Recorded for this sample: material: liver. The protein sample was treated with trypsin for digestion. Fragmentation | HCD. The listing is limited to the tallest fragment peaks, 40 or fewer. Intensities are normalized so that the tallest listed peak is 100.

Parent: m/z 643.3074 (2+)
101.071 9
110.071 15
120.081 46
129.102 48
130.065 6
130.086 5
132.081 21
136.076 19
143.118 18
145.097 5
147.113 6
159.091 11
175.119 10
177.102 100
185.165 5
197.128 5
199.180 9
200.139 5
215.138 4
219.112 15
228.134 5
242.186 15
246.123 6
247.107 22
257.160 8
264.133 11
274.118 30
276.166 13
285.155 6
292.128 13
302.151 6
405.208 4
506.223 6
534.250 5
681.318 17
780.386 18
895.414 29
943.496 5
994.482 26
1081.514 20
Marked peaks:
120.081: immonium F
175.119: y1
177.102: a1
264.133: a2
274.118: b2-H2O
276.166: y2
292.128: b2
405.208: y3
506.223: b4
534.250: y4
681.318: y5
780.386: y6
895.414: y7
994.482: y8
1081.514: y9
Peptide matches:
1. (+57.02)-FSVDVFEETR [high, 85%]
2. anything else [very low, 15%]
Theoretical neutral mass: 1284.5986 Da; Intensity explained: 56%; Bonds covered: 9 of 9; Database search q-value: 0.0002; Measured neutral mass: 1284.600 Da; Order not fixed by the main ion series: none